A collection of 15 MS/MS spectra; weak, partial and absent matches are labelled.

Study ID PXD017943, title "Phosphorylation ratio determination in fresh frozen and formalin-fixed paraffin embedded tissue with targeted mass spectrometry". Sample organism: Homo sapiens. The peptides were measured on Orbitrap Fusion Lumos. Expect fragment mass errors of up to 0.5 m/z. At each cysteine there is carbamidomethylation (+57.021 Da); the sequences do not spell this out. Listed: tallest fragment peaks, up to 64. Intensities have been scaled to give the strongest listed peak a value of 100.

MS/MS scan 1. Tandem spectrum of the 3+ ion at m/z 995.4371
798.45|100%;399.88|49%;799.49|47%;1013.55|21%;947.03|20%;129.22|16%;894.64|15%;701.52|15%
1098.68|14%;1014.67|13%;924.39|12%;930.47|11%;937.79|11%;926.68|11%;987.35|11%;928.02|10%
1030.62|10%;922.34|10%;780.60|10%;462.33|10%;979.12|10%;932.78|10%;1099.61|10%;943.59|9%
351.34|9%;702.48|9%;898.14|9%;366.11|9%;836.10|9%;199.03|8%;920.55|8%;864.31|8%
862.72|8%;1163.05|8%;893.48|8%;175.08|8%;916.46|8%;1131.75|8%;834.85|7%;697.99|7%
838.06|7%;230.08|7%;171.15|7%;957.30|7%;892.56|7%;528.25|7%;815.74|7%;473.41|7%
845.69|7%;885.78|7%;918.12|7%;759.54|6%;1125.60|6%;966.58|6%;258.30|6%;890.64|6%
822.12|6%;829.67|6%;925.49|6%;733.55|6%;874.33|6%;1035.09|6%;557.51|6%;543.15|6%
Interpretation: no confident match
Observed mass: 2983.289 Da

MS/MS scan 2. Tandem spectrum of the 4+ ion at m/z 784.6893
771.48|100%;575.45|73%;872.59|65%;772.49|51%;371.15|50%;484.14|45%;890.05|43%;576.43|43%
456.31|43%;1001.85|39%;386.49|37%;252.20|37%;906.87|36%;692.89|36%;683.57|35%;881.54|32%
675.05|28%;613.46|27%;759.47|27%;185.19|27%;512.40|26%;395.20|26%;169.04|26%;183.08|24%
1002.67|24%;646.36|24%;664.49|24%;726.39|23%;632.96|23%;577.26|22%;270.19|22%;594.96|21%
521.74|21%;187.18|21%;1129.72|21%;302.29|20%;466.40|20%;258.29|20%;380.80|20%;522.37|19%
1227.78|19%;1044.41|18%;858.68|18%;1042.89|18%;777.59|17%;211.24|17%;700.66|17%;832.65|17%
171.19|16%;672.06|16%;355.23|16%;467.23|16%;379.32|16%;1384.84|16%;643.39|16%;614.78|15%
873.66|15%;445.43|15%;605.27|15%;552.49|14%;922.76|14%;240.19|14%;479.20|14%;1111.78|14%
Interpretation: unknown
Observed mass: 3134.728 Da

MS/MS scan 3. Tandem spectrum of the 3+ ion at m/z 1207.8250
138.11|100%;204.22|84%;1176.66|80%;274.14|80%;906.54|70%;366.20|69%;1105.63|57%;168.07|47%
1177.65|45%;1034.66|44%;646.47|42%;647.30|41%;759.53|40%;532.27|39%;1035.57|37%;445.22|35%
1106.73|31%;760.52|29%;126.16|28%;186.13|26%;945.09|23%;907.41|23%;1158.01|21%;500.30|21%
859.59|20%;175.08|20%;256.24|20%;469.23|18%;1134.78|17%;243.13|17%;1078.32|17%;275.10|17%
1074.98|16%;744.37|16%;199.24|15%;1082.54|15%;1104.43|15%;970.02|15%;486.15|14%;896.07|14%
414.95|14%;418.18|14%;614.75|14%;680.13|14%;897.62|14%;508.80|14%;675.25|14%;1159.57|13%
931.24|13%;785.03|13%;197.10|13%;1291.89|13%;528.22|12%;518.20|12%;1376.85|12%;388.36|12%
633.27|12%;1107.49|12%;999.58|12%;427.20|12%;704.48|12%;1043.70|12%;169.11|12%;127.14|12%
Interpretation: VREDDEDS[Phospho]DDDGSDEEIDESLAAQFLNSGNVR
Assignment confidence: tentative, 45%
Close rivals: VREDDEDSDDDGS[Phospho]DEEIDESLAAQFLNSGNVR [tentative, 40%]; VREDDEDSDDDGSDEEIDES[Phospho]LAAQFLNSGNVR [speculative, 15%]
Protein match: E3 ubiquitin-protein ligase TRIP12 (TRIP12, Q14669) | Observed mass: 3620.453 Da
Ions assigned (top candidate):
  175.08 y1
  274.14 y2
  388.36 y3
  445.22 y4
  532.27 y5
  646.47 y6
  759.53 y7
  906.54 y8
  1034.66 y9
  1105.63 y10
  1176.66 y11
  1376.85 y13
  256.24 b2
  500.30 b4
  744.37 b6
  859.59 b7
  945.09 b16(2+)
  427.20 y4-18
  1159.57 y11-17
  896.07 b16-98(2+)
  1158.01 b20-18(2+)
  907.41 y8 M+1
  1106.73 y10 M+1
  1177.65 y11 M+1

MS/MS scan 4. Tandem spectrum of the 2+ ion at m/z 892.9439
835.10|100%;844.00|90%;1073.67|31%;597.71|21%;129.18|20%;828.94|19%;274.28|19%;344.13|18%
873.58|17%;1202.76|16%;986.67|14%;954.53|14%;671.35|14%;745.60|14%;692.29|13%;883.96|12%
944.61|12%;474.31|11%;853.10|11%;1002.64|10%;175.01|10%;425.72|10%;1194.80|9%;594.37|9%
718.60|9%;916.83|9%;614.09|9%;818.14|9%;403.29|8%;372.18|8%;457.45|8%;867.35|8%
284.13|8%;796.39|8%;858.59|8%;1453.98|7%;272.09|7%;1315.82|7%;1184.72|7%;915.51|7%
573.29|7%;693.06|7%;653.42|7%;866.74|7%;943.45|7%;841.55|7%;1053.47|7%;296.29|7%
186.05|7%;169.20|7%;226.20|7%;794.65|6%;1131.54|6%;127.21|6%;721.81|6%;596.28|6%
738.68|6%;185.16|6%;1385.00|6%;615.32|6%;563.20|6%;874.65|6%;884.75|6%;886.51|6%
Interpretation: KS[Phospho]SSLESLQTAVAEVR
Assignment confidence: speculative, 35%
Close rivals: KSSS[Phospho]LESLQTAVAEVR [speculative, 35%]; KSS[Phospho]SLESLQTAVAEVR [speculative, 25%]
Protein match: Partitioning defective 3 homolog B (PARD3B, Q8TEW8) | Observed mass: 1783.873 Da
Ions assigned (top candidate):
  274.28 y2
  403.29 y3
  474.31 y4
  573.29 y5
  873.58 y8
  986.67 y9
  1073.67 y10
  1202.76 y11
  1315.82 y12
  828.94 y15(2+)
  296.29 b2
  372.18 b4-98
  745.60 y7 or y14(2+)
  844.00 precursor-98(2+)
  883.96 precursor-18(2+)
  874.65 y8 M+1

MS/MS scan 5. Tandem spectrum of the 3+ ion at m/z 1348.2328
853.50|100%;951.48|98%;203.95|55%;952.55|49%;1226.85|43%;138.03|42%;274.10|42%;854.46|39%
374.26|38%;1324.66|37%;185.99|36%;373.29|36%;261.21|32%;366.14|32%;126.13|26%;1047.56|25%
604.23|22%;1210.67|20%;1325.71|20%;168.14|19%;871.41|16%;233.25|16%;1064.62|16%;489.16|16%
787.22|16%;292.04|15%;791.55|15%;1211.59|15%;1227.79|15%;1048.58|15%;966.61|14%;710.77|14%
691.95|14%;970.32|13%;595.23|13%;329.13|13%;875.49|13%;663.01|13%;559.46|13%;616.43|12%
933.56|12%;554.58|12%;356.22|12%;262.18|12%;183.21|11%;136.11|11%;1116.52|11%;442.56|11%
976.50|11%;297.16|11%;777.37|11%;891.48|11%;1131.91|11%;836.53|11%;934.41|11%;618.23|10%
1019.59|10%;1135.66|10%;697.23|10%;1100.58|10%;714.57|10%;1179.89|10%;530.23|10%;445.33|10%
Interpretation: unidentified
Observed mass: 4041.677 Da

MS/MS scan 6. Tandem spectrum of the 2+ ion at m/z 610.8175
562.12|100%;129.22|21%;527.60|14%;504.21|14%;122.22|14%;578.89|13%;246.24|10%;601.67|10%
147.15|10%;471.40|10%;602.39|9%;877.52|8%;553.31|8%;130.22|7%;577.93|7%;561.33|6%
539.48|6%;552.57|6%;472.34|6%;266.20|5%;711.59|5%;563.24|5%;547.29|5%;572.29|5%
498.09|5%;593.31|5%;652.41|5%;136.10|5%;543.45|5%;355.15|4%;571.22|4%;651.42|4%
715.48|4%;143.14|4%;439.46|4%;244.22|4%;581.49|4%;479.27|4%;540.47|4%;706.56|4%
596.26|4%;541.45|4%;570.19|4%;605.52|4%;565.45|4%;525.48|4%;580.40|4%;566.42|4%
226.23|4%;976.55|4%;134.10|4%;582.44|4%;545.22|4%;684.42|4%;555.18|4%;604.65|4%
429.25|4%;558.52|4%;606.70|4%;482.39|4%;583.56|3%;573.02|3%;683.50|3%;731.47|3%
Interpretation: QDVINT[Phospho]LLPK
Assignment confidence: good, 95%
Calculated monoisotopic mass: 1219.6214 Da | Bond coverage: 2 of 9 | Protein match: TATA-binding protein-associated factor 172 (BTAF1, O14981) | Observed mass: 1219.620 Da | Order not fixed by the main ion series: Q1-N5, T6-P9
Ions assigned:
  147.15 y1
  651.42 y5
  570.19 b5
  129.22 y1-18
  976.55 b9-98
  553.31 y5-98 or b5-17
  562.12 precursor-98(2+)
  601.67 precursor-18(2+)

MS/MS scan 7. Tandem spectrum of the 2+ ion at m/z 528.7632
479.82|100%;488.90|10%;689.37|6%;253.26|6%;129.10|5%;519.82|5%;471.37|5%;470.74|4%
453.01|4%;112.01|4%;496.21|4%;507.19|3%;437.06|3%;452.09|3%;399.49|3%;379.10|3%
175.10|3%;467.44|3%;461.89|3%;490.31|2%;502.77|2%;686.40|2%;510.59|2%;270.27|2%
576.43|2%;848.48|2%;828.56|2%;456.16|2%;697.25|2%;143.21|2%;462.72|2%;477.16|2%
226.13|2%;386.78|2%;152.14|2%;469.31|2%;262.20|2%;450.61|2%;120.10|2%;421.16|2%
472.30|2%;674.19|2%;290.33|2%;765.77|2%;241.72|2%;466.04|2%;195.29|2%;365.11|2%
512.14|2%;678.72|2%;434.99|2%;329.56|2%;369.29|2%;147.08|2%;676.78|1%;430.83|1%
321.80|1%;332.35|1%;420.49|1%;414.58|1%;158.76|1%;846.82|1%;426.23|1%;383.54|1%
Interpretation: IRLS[Phospho]SSASR
Assignment confidence: fair, 70%
Close rivals: IRLSS[Phospho]SASR [speculative, 20%]; IRLSSS[Phospho]ASR [speculative, 5%]
Protein match: YTH domain-containing protein 1 (YTHDC1, Q96MU7) | Observed mass: 1055.512 Da
Ions assigned (top candidate):
  175.10 y1
  507.19 y5
  490.31 y5-17
  576.43 y6-98
  689.37 y7-98
  253.26 b2-17
  452.09 b4-98
  697.25 b7-98
  479.82 precursor-98(2+)
  519.82 precursor-18(2+)

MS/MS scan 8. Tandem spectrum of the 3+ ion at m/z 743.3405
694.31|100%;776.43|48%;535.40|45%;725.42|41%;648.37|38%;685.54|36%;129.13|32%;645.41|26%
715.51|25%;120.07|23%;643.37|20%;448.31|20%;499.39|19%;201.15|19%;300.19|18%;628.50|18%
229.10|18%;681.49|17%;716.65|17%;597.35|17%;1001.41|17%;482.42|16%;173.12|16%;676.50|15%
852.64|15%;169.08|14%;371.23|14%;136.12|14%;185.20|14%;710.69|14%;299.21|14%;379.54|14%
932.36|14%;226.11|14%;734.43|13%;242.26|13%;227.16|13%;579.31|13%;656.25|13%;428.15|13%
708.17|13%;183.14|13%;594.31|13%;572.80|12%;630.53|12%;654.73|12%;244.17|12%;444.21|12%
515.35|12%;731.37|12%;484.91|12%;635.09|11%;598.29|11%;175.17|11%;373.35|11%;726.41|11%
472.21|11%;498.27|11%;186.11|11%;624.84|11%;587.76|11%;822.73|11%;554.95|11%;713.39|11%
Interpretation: DLAQAVLSDSES[Phospho]GVQLSGSER
Assignment confidence: tentative, 45%
Close rivals: DLAQAVLSDS[Phospho]ESGVQLSGSER [speculative, 30%]; DLAQAVLS[Phospho]DSESGVQLSGSER [speculative, 25%]
Protein match: Rootletin (CROCC, Q5TZA2) | Observed mass: 2227.000 Da
Ions assigned (top candidate):
  175.17 y1
  448.31 y4
  535.40 y5
  648.37 y6
  776.43 y7
  932.36 y9
  229.10 b2
  300.19 b3
  428.15 b4
  499.39 b5
  628.50 b13-98(2+)
  201.15 a2

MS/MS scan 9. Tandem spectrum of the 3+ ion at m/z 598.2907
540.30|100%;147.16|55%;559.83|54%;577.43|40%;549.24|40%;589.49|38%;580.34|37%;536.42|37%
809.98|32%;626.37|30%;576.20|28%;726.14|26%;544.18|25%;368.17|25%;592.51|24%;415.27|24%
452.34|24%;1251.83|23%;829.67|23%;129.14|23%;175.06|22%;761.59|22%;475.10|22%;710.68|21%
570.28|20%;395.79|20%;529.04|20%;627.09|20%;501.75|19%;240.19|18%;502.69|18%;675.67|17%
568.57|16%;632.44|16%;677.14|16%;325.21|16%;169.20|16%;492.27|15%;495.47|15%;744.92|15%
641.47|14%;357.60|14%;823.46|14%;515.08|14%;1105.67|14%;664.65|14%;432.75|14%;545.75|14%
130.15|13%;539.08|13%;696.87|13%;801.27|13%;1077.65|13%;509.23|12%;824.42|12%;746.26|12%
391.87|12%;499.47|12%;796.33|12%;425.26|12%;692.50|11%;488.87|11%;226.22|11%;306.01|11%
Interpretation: SSPAAKPGST[Phospho]PSRPSSAK
Assignment confidence: fair, 75%
Close rivals: SSPAAKPGS[Phospho]TPSRPSSAK [speculative, 20%]
Protein match: Microtubule-associated protein RP/EB family member 2 (MAPRE2, Q15555) | Observed mass: 1791.850 Da
Ions assigned (top candidate):
  829.67 y8
  549.24 y10(2+)
  1251.83 y12
  626.37 y12(2+)
  726.14 y14(2+)
  761.59 y15(2+)
  809.98 y16(2+)
  175.06 b2
  744.92 b15(2+)
  129.14 y1-18
  529.04 y11-98(2+)
  641.47 y13-98(2+)
  677.14 y14-98(2+)
  325.21 b4-18
  692.50 b14-18(2+)
  147.16 y1 or a2
  540.30 y16(3+) or y10-18(2+)
  577.43 y12-98(2+) or y11(2+)
  592.51 precursor-18(3+)

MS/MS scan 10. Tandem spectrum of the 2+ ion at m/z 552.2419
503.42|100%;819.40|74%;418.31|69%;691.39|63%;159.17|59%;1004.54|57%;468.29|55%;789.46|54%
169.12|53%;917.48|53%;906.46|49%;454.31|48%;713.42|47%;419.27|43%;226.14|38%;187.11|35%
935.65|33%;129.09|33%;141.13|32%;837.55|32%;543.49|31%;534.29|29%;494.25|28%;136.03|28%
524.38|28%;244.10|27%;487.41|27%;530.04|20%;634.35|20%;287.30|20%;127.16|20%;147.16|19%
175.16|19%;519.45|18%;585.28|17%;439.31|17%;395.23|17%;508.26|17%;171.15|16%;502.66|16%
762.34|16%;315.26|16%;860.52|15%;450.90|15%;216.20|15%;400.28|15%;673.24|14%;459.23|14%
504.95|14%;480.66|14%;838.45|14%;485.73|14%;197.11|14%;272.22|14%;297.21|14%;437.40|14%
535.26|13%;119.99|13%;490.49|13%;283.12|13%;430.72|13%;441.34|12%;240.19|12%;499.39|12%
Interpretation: VSGAGFS[Phospho]PSSK
Assignment confidence: good, 95%
Calculated monoisotopic mass: 1102.4696 Da | Bond coverage: 7 of 10 | Protein match: 182 kDa tankyrase-1-binding protein (TNKS1BP1, Q9C0C2) | Observed mass: 1102.469 Da | Order not fixed by the main ion series: G5-F6, P8-S10
Ions assigned:
  147.16 y1
  418.31 y4
  585.28 y5
  789.46 y7
  395.23 y7(2+)
  860.52 y8
  430.72 y8(2+)
  917.48 y9
  459.23 y9(2+)
  1004.54 y10
  187.11 b2
  315.26 b4
  519.45 b6
  129.09 y1-18
  400.28 y4-18
  487.41 y5-98
  634.35 y6-98
  691.39 y7-98
  819.40 y9-98
  906.46 y10-98
  169.12 b2-18
  226.14 b3-18
  297.21 b4-18
  159.17 a2
  287.30 a4
  216.20 a3 or y2-18
  503.42 precursor-98(2+)
  543.49 precursor-18(2+)

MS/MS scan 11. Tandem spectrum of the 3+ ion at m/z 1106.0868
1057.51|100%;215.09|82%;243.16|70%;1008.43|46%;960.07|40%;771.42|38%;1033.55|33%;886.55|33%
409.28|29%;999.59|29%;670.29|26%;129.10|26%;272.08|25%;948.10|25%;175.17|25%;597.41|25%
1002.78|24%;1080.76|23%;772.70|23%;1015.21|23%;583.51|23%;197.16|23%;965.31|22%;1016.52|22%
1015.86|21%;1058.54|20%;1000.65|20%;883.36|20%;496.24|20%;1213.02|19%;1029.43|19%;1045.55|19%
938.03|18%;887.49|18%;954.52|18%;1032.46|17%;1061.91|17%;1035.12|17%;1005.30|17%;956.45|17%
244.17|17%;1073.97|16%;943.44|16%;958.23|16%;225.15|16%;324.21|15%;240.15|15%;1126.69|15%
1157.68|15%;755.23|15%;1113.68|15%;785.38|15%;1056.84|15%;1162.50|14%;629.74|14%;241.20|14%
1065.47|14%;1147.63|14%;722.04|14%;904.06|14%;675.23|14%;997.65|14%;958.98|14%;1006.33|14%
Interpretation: ELVGDTGS[Phospho]QEGDHEPSGS[Phospho]ETEEDTSSSPHR
Assignment confidence: speculative, 15%
Close rivals: ELVGDT[Phospho]GSQEGDHEPSGS[Phospho]ETEEDTSSSPHR [speculative, 15%]; ELVGDTGS[Phospho]QEGDHEPS[Phospho]GSETEEDTSSSPHR [speculative, 10%]; ELVGDTGSQEGDHEPS[Phospho]GS[Phospho]ETEEDTSSSPHR [speculative, 10%]
Observed mass: 3315.239 Da
Ions assigned (top candidate):
  175.17 y1
  409.28 y3
  496.24 y4
  583.51 y5
  670.29 y6
  771.42 y7
  886.55 y8
  956.45 y17(2+)
  243.16 b2
  1033.55 y19-98(2+)
  960.07 y27-98(3+)
  225.15 b2-18
  324.21 b3-18
  597.41 b6-18
  215.09 a2
  887.49 y8 M+1

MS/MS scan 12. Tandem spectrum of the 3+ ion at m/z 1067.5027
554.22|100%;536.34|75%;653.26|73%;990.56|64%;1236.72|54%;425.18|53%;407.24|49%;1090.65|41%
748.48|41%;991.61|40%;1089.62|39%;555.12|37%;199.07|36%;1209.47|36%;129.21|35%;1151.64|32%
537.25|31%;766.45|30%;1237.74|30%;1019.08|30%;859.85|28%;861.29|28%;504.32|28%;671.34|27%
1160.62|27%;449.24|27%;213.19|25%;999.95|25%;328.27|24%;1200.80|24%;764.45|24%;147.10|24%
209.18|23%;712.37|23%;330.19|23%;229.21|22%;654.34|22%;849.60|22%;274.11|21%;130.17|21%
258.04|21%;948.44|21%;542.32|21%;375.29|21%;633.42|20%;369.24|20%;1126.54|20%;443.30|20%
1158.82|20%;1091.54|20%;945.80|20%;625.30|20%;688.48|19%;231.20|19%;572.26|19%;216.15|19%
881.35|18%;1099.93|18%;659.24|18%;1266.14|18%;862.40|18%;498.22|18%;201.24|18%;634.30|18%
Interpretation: EPDTEVITVEKSS[Phospho]PATSLFVELDEEEVK
Assignment confidence: fair, 65%
Close rivals: EPDTEVITVEKS[Phospho]SPATSLFVELDEEEVK [speculative, 15%]; EPDTEVITVEKSSPATS[Phospho]LFVELDEEEVK [speculative, 5%]; EPDTEVITVEKSSPAT[Phospho]SLFVELDEEEVK [speculative, 5%]
Protein match: Bcl-2-like protein 13 (BCL2L13, Q9BXK5) | Observed mass: 3199.486 Da
Ions assigned (top candidate):
  147.10 y1
  375.29 y3
  504.32 y4
  633.42 y5
  748.48 y6
  990.56 y8
  1089.62 y9
  1236.72 y10
  1158.82 y20(2+)
  1209.47 y21(2+)
  443.30 b4
  572.26 b5
  671.34 b6
  129.21 y1-18
  229.21 y2-17
  209.18 b2-18
  766.45 b7-18
  199.07 a2
  991.61 y8 M+1
  1237.74 y10 M+1

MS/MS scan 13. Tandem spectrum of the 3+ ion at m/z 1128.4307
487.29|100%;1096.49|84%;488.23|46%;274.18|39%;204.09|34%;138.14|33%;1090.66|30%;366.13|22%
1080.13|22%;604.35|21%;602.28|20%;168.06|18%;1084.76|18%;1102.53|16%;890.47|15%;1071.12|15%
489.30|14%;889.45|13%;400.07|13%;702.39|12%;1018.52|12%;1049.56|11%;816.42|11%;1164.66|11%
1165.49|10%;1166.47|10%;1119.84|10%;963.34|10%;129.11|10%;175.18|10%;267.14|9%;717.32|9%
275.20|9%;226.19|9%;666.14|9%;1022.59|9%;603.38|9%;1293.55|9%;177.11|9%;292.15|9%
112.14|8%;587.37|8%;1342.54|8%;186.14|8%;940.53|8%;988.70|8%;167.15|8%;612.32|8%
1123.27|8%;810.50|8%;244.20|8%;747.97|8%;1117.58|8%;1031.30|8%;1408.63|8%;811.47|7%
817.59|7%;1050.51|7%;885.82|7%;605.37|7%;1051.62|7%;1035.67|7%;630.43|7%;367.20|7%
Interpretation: GFSS[Phospho]KDPDFHDDYGSLQNEDCGDDDPQSR
Assignment confidence: fair, 80%
Close rivals: GFS[Phospho]SKDPDFHDDYGSLQNEDCGDDDPQSR [speculative, 15%]
Protein match: Kazrin (KAZN, Q674X7) | Observed mass: 3382.270 Da
Ions assigned (top candidate):
  175.18 y1
  487.29 y4
  602.28 y5
  717.32 y6
  889.45 y8
  1049.56 y9
  1164.66 y10
  1293.55 y11
  292.15 b3
  587.37 b5
  702.39 b6
  274.18 b3-18
  604.35 b6-98
  666.14 b12-98(2+)
  1342.54 b24-98(2+)
  177.11 a2
  603.38 y5 M+1
  605.37 b6-98 M+1
  1050.51 y9 M+1

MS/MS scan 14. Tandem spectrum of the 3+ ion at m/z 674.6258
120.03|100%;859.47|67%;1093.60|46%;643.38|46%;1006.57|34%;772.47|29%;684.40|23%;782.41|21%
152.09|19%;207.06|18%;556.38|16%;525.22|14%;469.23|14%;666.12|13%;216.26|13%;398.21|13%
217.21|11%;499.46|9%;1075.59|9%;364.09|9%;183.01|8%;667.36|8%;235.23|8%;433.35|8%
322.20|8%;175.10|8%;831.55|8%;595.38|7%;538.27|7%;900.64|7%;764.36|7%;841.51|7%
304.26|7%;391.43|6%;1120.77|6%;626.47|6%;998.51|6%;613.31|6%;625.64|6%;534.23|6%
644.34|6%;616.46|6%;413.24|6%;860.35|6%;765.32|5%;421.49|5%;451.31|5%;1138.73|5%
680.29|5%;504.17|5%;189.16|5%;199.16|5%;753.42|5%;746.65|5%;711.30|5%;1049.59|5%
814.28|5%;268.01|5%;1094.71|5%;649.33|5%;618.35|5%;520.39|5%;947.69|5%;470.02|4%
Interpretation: SQSLT[Phospho]NAFSFSESSFFR
Assignment confidence: good, 85%
Close rivals: SQS[Phospho]LTNAFSFSESSFFR [speculative, 10%]
Calculated monoisotopic mass: 2020.8568 Da | Bond coverage: 10 of 16 | Protein match: Synapsin-2 (SYN2, Q92777) | Observed mass: 2020.856 Da | Order not fixed by the main ion series: S1-Q2, S3-N6, F15-R17
Ions assigned (top candidate):
  469.23 y3
  235.23 y3(2+)
  556.38 y4
  643.38 y5
  772.47 y6
  859.47 y7
  1006.57 y8
  1093.60 y9
  216.26 b2
  711.30 b6
  782.41 b7
  304.26 y2-18
  451.31 y3-18
  841.51 y7-18
  1075.59 y9-18
  199.16 b2-17
  398.21 b4-18
  613.31 b6-98
  684.40 b7-98
  764.36 b7-18
  831.55 b8-98
  998.51 b9-18
  120.03 immonium F
  644.34 y5 M+1
  860.35 y7 M+1
  1094.71 y9 M+1

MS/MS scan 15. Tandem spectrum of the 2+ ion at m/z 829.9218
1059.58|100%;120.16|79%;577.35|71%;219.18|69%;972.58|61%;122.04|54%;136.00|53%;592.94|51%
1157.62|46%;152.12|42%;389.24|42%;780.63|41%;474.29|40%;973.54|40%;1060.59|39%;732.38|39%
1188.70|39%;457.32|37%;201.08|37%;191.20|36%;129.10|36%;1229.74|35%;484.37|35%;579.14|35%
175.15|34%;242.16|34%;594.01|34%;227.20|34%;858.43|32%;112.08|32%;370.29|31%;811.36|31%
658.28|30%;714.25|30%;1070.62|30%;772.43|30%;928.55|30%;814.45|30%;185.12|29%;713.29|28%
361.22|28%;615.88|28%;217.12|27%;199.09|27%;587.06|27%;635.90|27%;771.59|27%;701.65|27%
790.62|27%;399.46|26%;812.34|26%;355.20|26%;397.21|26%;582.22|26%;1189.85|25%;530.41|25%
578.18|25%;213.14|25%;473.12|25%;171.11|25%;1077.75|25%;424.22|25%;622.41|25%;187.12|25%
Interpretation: FALGLSGGSLVS[Phospho]MLAR
Assignment confidence: fair, 75%
Close rivals: FALGLSGGS[Phospho]LVSMLAR [speculative, 25%]
Protein match: 6-phosphogluconolactonase (PGLS, O95336) | Observed mass: 1657.829 Da
Ions assigned (top candidate):
  175.15 y1
  1070.62 y10
  1157.62 y11
  635.90 y12(2+)
  219.18 b2
  389.24 b4
  790.62 b9
  658.28 y6-98
  771.59 y7-98
  858.43 y8-98
  972.58 y10-98
  1059.58 y11-98
  530.41 y11-98(2+)
  587.06 y12-98(2+)
  1229.74 y13-98
  201.08 b2-18
  484.37 b5-18
  772.43 b9-18
  191.20 a2
  361.22 a4
  780.63 precursor-98(2+)
  973.54 y10-98 M+1
  1060.59 y11-98 M+1